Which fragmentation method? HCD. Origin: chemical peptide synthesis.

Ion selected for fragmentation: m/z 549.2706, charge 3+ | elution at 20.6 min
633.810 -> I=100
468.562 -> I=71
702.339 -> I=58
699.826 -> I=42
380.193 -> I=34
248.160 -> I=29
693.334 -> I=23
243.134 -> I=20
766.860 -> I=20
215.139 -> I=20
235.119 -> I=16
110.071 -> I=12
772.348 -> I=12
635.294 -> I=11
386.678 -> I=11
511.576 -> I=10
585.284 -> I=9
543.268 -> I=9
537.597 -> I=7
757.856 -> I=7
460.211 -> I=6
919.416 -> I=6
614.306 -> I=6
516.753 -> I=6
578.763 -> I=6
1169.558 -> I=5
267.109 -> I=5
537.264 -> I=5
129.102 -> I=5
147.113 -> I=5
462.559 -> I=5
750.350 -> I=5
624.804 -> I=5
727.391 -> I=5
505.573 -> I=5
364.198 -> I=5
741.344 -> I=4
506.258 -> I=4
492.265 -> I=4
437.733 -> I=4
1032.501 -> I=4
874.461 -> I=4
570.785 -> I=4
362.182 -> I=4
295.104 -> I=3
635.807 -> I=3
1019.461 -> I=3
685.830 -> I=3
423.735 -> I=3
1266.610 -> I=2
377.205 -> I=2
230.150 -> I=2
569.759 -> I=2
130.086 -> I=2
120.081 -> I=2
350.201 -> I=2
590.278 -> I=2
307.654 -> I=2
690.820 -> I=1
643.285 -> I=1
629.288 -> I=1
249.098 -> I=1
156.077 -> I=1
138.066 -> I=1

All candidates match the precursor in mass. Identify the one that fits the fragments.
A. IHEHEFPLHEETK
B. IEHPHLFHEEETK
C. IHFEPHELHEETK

B, peptide IEHPHLFHEEETK.

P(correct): 99%
Marked peaks: Imm-H at 110.07; Imm-F at 120.08; y1-H2O at 129.10; y1-NH3 at 130.09; y1 at 147.11; a2 at 215.14; y2-H2O at 230.15; HP internal at 235.12; b2 at 243.13; y2 at 248.16; EH-H2O internal at 249.10; EH internal at 267.11; b5 2+ at 307.65; b3-H2O at 362.18; b6 2+ at 364.20; y3 at 377.21; b3 at 380.19; y6 2+ at 386.68; b7 2+ at 437.73; y7 2+ at 460.21; y11 3+ at 468.56; b8 2+ at 506.26; y12 3+ at 511.58; y8 2+ at 516.75; precursor-H2O 3+ at 543.27; b9 2+ at 570.79; y9 2+ at 585.28; b5 at 614.31; y10-H2O 2+ at 624.80; y10 2+ at 633.81; y5 at 635.29; b11-H2O 2+ at 690.82; y11-H2O 2+ at 693.33; b11 2+ at 699.83; y11 2+ at 702.34; b6 at 727.39; b12-H2O 2+ at 741.34; b12 2+ at 750.35; y12-H2O 2+ at 757.86; y12 2+ at 766.86; y6 at 772.35; b7 at 874.46; y7 at 919.42; y8 at 1032.50; y9 at 1169.56; y10 at 1266.61